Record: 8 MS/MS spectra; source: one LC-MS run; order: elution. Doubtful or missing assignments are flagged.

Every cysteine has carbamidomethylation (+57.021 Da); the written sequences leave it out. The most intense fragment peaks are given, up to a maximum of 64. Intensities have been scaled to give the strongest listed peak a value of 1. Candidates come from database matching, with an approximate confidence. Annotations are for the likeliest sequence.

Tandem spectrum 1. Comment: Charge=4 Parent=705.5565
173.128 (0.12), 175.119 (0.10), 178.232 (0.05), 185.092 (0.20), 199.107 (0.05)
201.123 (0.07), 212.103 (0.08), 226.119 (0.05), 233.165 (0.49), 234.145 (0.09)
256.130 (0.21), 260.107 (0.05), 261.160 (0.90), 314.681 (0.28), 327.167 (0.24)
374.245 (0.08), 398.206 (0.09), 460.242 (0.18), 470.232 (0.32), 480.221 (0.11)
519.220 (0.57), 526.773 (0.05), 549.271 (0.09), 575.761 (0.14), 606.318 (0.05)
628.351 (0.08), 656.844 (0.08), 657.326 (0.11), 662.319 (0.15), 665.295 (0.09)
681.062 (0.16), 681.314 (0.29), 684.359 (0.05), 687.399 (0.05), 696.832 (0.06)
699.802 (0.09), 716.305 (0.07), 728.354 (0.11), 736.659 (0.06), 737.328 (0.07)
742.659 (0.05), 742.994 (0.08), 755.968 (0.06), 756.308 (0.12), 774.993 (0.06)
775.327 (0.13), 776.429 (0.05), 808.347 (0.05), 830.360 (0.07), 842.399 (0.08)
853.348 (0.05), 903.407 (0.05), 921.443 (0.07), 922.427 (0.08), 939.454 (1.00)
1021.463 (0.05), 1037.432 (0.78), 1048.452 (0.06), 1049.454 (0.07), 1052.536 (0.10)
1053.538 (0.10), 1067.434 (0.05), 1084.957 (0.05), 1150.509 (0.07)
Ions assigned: y1 175.119 | y5 628.351 | y5++ 314.681 | y10++ 549.271 | y12++ 662.319 | y13-H3PO4++ 696.832 | precursor-H3PO4++++ 681.062 | precursor-H3PO4++++ M+1 681.314
Match: AAAAAVGPGLGS(+79.97)GPGDS(+79.97)PEGPEADAPERR
Assignment confidence: possible, 60%
Alternatives: something else, possible, 40%

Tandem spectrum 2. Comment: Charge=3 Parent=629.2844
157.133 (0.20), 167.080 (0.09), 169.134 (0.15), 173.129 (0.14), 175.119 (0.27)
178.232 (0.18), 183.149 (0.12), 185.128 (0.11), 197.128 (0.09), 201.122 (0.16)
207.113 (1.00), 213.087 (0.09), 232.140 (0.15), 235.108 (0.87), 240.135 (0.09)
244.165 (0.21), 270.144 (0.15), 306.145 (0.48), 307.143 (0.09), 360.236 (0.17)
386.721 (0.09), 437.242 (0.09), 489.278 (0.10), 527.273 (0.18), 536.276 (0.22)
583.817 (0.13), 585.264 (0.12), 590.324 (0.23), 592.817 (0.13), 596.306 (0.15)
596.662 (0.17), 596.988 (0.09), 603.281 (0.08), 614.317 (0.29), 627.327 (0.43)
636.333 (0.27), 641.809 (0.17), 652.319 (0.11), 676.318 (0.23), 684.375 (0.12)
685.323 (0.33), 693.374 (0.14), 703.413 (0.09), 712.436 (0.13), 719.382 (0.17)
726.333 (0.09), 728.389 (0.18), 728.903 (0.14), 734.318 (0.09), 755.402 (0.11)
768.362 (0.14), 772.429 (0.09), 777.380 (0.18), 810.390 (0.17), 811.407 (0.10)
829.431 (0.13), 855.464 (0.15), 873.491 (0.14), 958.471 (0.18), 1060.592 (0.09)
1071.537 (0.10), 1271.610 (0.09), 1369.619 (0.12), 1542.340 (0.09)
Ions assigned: y1 175.119 | y2 232.140 | y3 360.236 | y4 489.278 | y5 590.324 | y6 703.413 | y12++ 734.318 | b2 235.108 | b3 306.145 | y7-H3PO4 772.429 | y7-H3PO4++ 386.721 | y8-H3PO4 873.491 | y8-H3PO4++ 437.242 | y10-H3PO4++ 585.264 | y11-H3PO4++ 641.809 | y12-H3PO4 1369.619 | y12-H3PO4++ 685.323 | y14-H3PO4++ 777.380 | a2 207.113 | int(AL-CO) 157.133 | int(LS-CO) 173.129 | int(AL) 185.128 | int(LS) 201.122
Match: YAALSLS(+79.97)ETS(+79.97)LTEKGR
Assignment confidence: confident, 98%
Alternatives: none close
Protein: Apical junction component 1 homolog (Ajm1, A2AJA9)
Species: Mus musculus

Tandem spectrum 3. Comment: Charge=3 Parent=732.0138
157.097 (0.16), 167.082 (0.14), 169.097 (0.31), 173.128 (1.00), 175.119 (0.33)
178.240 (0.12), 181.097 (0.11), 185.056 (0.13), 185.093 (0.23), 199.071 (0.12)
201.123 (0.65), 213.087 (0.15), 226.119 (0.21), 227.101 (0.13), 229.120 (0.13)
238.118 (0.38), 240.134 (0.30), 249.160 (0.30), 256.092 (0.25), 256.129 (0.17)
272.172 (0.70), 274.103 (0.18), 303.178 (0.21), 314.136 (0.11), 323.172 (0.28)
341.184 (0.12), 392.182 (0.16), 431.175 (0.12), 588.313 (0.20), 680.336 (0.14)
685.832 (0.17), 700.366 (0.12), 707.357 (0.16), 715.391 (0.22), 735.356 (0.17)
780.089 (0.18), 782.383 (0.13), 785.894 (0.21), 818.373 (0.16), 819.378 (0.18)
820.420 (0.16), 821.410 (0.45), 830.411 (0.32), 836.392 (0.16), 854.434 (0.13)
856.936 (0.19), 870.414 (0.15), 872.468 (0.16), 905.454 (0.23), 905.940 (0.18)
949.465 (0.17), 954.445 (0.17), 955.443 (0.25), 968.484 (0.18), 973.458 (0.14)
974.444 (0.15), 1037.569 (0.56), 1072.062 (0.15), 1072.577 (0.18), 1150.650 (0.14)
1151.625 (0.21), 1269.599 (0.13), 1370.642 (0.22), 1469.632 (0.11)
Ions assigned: y1 175.119 | y2 272.172 | b2 201.123 | b15++ 785.894 | y7-H3PO4 818.373 | y8-H3PO4 955.443 | a2 173.128 | int(SPA-H2O) 238.118 | int(PAA) 240.134 | int(SPA) 256.129 | int(PAAT) 341.184
Match: SLSPAATVTAELHYEQGS(+79.97)PR
Assignment confidence: possible, 60%
Alternatives: SLS(+79.97)PAATVTAELHYEQGSPR, unlikely, 15%; SLSPAAT(+79.97)VTAELHYEQGSPR, unlikely, 5%; SLSPAATVT(+79.97)AELHYEQGSPR, unlikely, 5%
Localization is not certain.
Protein: Phospholipid transfer protein C2CD2L (C2cd2l, Q80X80)
Species: Mus musculus

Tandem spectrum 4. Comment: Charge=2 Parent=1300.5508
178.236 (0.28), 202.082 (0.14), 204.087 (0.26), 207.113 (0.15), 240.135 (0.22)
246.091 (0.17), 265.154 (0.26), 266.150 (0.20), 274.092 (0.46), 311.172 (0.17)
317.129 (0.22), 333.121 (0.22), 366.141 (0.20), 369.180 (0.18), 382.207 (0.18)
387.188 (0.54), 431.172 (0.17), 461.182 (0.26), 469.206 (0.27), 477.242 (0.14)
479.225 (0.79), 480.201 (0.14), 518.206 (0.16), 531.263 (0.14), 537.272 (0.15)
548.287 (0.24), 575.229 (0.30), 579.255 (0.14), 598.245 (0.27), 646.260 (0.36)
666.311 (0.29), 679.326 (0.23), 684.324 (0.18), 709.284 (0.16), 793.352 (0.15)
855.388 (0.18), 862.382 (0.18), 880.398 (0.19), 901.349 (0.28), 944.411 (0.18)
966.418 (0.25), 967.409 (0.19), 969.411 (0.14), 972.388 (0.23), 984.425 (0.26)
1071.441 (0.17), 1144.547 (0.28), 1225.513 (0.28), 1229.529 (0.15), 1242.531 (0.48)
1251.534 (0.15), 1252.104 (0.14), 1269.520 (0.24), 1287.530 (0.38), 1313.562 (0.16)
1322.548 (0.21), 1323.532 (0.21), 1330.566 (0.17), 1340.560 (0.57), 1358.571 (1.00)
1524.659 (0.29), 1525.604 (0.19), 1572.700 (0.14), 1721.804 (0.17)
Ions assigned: y2 265.154 | y11 1242.531 | y12 1313.562 | b3 387.188 | b6 684.324 | b8 855.388 | b9 984.425 | b10 1071.441 | b12 1287.530 | b13 1358.571 | y5-H2O 579.255 | y11-H3PO4 1144.547 | y11-NH3 1225.513 | b2-H2O 240.135 | b3-H2O 369.180 | b5-H2O 537.272 | b6-H2O 666.311 | b9-H2O 966.418 | b9-NH3 967.409 | b12-H2O 1269.520 | b13-H2O 1340.560 | b15-H3PO4 1524.659 | b17-NH3++ 901.349 | precursor-H3PO4++ 1251.534 | int(NS) 202.082 | int(MN) 246.091 | int(PVN) 311.172 | int(NAM) 317.129 | int(MNS) 333.121 | int(PVNA) 382.207 | int(NAMN) 431.172 | int(PS(+79.97)PV) 461.182 | int(PAEGN) 469.206 | int(PAEGNE) 598.245 | int(PS(+79.97)PVNA) 646.260
Match: EKEPAEGNESSEAPS(+79.97)PVNAMNSFV
Assignment confidence: likely, 70%
Alternatives: EKEPAEGNESSEAPSPVNAMNS(+79.97)FV, unlikely, 20%
Localization is not certain.
Protein: Neuronal cell adhesion molecule (Nrcam, Q810U4)
Species: Mus musculus

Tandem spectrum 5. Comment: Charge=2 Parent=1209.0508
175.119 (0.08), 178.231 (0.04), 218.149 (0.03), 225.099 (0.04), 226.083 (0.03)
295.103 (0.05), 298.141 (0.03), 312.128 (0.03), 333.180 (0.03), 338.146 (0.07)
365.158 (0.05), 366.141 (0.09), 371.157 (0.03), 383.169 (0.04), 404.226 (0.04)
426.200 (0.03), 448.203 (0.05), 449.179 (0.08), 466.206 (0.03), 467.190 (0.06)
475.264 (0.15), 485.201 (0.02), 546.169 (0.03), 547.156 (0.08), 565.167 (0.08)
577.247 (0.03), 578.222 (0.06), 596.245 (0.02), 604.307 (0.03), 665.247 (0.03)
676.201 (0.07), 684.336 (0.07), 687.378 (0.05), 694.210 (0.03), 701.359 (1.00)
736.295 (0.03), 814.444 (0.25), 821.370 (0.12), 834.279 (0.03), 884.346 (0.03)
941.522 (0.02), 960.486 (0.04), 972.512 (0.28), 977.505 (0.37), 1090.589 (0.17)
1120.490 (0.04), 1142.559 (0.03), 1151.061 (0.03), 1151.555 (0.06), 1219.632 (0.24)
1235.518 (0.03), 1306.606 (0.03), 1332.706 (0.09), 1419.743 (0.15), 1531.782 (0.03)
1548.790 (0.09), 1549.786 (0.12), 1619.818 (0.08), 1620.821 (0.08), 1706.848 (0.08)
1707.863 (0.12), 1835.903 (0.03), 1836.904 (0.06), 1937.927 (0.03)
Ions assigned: y1 175.119 | y3 404.226 | y4 475.264 | y5 604.307 | y6 701.359 | y7 814.444 | y8 977.505 | y9 1090.589 | y10 1219.632 | y11 1332.706 | y12 1419.743 | y13 1548.790 | y14 1619.818 | y15 1706.848 | y16 1835.903 | y6-NH3 684.336 | y8-NH3 960.486 | y13-NH3 1531.782 | b2-H2O 225.099 | b2-NH3 226.083 | b3-H3PO4 312.128 | b4-H3PO4 383.169 | b5-NH3 565.167 | b6-NH3 694.210 | int(PEA) 298.141 | int(PEAQ) 426.200 | y13 M+1 1549.786 | y14 M+1 1620.821 | y15 M+1 1707.863 | y16 M+1 1836.904
Match: QNS(+79.97)ATESAESIEIYIPEAQTR
Assignment confidence: probable, 85%
Alternatives: QNSAT(+79.97)ESAESIEIYIPEAQTR, unlikely, 15%
Localization is not certain.
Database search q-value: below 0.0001
Protein: Disks large-associated protein 1 (Dlgap1, Q9D415)
Species: Mus musculus

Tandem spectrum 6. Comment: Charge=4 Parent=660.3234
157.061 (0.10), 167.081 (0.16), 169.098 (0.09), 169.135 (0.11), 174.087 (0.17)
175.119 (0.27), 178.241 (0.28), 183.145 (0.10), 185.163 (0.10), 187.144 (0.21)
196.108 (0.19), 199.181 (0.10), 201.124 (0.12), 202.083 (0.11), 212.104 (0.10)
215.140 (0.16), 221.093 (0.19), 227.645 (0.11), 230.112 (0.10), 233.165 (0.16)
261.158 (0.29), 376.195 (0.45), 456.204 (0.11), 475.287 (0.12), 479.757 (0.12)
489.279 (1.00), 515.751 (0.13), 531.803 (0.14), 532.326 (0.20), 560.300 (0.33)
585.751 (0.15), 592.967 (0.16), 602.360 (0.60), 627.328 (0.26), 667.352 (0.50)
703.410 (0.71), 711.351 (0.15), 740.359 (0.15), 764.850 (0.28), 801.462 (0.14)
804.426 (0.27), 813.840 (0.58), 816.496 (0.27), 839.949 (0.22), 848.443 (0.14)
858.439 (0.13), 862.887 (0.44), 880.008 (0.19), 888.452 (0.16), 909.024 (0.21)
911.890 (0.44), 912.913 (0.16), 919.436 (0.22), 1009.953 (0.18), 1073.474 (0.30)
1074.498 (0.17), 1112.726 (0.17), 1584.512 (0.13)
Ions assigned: y1 175.119 | y3 376.195 | y4 489.279 | y5 602.360 | y6 703.410 | y7 816.496 | y15+++ 592.967 | b2 169.098 | b14++ 813.840 | b16++ 911.890 | b7-H3PO4 667.352 | b10-H3PO4 1073.474 | b14-H3PO4++ 764.850 | b17-H3PO4++ 919.436 | b18-H2O++ 1009.953 | int(SN-CO) 174.087 | int(LT-CO) 187.144 | int(LS) 201.124 | int(SN) 202.083 | int(LT) 215.140
Match: APTTRGT(+79.97)PQT(+79.97)PKDDPVLTLLSNR
Assignment confidence: likely, 65%
Alternatives: APT(+79.97)TRGTPQT(+79.97)PKDDPVLTLLSNR, unlikely, 15%; APTT(+79.97)RGTPQT(+79.97)PKDDPVLTLLSNR, unlikely, 15%
Localization is not certain.
Protein: Metal transporter CNNM1 (Cnnm1, Q0GA42)
Species: Mus musculus

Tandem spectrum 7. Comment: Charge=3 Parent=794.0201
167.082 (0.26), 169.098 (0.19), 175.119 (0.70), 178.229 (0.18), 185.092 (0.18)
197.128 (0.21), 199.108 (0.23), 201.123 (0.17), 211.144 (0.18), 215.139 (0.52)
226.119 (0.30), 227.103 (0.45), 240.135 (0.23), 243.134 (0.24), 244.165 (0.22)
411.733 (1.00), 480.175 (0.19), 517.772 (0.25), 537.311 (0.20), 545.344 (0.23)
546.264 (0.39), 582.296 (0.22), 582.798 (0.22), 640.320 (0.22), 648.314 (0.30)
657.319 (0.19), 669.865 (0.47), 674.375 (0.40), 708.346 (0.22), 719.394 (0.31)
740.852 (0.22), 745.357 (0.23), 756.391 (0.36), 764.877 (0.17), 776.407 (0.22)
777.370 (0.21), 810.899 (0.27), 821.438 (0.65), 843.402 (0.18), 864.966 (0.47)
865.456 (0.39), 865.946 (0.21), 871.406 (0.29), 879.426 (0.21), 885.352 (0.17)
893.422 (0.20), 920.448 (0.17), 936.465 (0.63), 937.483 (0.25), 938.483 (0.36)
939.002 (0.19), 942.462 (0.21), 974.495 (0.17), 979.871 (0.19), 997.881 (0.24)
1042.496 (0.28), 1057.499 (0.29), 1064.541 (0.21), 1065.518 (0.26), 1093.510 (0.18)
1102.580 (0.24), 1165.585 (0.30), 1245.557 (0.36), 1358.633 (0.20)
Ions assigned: y1 175.119 | y4 545.344 | y5 674.375 | y6 821.438 | y7 936.465 | y8 1064.541 | y9 1165.585 | b2 243.134 | a2 215.139
Match: ELALS(+79.97)S(+79.97)PEDLTQDFEELKR
Assignment confidence: probable, 90%
Alternatives: none close
Protein: Microtubule-associated protein 1A (Map1a, Q9QYR6)
Species: Mus musculus

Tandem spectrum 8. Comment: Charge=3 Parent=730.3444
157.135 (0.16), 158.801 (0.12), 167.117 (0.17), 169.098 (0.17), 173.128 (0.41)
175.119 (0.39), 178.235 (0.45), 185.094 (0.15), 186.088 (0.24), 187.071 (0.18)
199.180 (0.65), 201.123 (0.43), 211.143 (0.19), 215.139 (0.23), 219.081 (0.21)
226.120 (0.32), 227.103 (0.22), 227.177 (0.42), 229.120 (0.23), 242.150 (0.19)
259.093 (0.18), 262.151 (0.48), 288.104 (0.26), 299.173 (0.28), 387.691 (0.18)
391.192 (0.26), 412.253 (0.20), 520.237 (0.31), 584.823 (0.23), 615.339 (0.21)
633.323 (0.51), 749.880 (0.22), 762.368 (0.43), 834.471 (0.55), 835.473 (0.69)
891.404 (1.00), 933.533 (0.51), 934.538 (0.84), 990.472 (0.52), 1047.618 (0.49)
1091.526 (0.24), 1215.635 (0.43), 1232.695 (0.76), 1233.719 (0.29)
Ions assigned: y1 175.119 | y2 262.151 | y3 391.192 | y4 520.237 | y5 633.323 | y6 762.368 | y7 891.404 | y8 990.472 | y9 1091.526 | b2 219.081 | b3-H2O 288.104
Match: AM(+15.99)SIAS(+79.97)ILTNTVEELEESR
Assignment confidence: possible, 45%
Alternatives: AM(+15.99)S(+79.97)IASILTNTVEELEESR, unlikely, 35%; AM(+15.99)SIASILT(+79.97)NTVEELEESR, unlikely, 15%
Localization is not certain.
Protein: Sodium channel protein type 1 subunit alpha (Scn1a, A2APX8)
Species: Mus musculus

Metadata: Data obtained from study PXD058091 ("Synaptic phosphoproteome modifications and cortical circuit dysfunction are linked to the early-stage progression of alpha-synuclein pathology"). Material from Mus musculus was analysed. The sample: strain: C57; material: sensorimotor cortex homogenate; treatment: monomeric alpha-synuclein (control); time: 3 months post-injection; extract: phosphopeptide enrichment (PolyMAC). Digestion protease: trypsin. Fragmentation was carried out by HCD, with Orbitrap Fusion Lumos as the instrument.